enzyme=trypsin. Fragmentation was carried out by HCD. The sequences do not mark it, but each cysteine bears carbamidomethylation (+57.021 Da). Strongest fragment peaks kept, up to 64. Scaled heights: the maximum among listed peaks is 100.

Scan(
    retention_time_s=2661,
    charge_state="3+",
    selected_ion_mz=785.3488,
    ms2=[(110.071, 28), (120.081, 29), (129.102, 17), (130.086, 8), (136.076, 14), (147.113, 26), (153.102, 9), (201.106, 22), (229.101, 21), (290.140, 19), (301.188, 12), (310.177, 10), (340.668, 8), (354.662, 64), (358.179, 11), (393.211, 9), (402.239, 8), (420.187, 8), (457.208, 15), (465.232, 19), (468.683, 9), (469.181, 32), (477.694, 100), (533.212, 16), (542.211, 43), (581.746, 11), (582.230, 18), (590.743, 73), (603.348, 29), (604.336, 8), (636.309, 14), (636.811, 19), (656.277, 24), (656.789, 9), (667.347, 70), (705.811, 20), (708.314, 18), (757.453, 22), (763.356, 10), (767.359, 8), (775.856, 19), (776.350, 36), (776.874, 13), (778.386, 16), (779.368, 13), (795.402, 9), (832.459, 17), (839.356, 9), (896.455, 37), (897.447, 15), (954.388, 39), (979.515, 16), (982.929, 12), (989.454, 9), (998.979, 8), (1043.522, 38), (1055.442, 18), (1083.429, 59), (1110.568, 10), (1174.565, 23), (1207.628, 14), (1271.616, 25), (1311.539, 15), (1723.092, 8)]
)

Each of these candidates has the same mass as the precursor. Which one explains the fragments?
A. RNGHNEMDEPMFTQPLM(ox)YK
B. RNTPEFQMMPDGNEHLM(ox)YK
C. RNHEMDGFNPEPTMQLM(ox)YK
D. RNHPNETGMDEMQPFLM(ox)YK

Answer: A
The number of matched b and y ions is 21 for A, 3 for B, 3 for C and 3 for D.

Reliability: 99%
Interpreted peaks:
* 477.694 = b8^2
* 590.743 = b10^2
* 667.347 = y5
* 354.662 = b6^2
* 1083.429 = b9
* 542.211 = b9^2
* 954.388 = b8
* 1043.522 = y8
* 896.455 = y7
* 469.181 = b8-NH3^2
* 120.081 = imm(F)
* 603.348 = y5-CH4SO
* 110.071 = imm(H)
* 147.113 = y1
* 1271.616 = y10
* 1174.565 = y9
* 201.106 = internal PM-CO
* 229.101 = internal PM
* 636.811 = y10^2 13C
* 290.140 = b5^2
* 465.232 = b4
* 708.314 = b6
* 582.230 = b10-NH3^2
* 832.459 = y7-CH4SO
* 129.102 = y1-H2O
* 533.212 = b9-H2O^2
* 778.386 = y6-NH3
* 457.208 = y3
* 636.309 = y10^2
* 136.076 = imm(Y)
* 358.179 = internal PLM(ox)
* 581.746 = b10-H2O^2
* 310.177 = y2
* 1110.568 = y9-CH4SO
* 393.211 = y3-CH4SO
* 839.356 = b7
* 468.683 = b8-H2O^2
* 795.402 = y6
* 130.086 = y1-NH3
* 420.187 = b7^2